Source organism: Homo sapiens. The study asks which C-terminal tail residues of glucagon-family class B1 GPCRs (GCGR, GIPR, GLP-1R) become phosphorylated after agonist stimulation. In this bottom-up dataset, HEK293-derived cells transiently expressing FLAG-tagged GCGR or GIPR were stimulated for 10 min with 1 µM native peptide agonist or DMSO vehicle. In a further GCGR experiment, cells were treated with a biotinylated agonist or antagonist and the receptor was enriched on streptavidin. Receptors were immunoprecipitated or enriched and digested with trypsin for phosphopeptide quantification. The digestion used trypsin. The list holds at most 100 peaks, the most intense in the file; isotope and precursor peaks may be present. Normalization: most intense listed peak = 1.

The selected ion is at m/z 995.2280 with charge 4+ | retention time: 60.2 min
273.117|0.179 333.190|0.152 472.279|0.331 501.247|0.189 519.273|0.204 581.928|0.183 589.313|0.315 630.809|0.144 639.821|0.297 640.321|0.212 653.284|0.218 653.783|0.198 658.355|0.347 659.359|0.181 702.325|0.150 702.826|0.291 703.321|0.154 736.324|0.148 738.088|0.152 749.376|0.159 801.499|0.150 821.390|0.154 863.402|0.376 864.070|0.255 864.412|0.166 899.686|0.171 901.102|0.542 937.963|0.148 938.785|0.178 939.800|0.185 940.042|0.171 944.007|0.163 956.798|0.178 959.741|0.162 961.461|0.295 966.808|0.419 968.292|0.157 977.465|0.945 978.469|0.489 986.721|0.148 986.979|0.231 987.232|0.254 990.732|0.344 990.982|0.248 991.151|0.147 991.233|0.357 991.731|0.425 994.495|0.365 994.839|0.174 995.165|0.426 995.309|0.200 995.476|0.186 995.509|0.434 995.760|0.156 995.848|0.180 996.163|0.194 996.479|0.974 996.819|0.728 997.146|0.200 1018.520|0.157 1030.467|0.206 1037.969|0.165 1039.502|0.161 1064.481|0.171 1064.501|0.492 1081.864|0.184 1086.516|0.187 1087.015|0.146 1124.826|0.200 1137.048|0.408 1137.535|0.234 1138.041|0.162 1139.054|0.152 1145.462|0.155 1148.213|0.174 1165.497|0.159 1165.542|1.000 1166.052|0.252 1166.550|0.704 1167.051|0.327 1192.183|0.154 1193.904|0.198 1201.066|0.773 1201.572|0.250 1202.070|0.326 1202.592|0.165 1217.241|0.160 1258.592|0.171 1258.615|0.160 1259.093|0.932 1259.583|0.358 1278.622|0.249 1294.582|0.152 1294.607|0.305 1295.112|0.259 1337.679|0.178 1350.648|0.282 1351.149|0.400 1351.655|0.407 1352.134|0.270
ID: NAHSATTWSGQYVGGAEARINTQWLLTSGTTEANAWK (90%)
Mods: none
Precursor error: -6.6 ppm
Matched intensity: 35%
Backbone bonds with an ion: 11 of 36
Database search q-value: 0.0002
Protein match: Streptavidin (P22629)
Protein positions: 109-145
Order not fixed by the main ion series: N1-Y12, G14-N21, W24-L25, G29-E32, A33-A35, W36-K37
Annotated peaks:
* 1165.542 = y11
* 977.465 = y9
* 1201.066 = b23++
* 1166.550 = y11 isotope
* 1064.501 = y10
* 978.469 = y9 isotope
* 1137.048 = b22++
* 1351.655 = b25++ 2nd isotope
* 1351.149 = b25++ isotope
* 991.233 = prec-NH3++++ isotope
* 990.732 = prec-H2O++++
* 1202.070 = b23++ 2nd isotope
* 589.313 = y5
* 639.821 = y12++
* 1350.648 = b25++
* 1201.572 = b23++ isotope
* 1278.622 = y12
* 990.982 = prec-NH3++++
* 640.321 = y12++ isotope
* 501.247 = y4-NH3
* 1086.516 = b21++
* 273.117 = int SGQ
* 1337.679 = y25++
* 333.190 = y2
* 702.325 = b13++
* 1087.015 = b21++ isotope
* 630.809 = y12-H2O++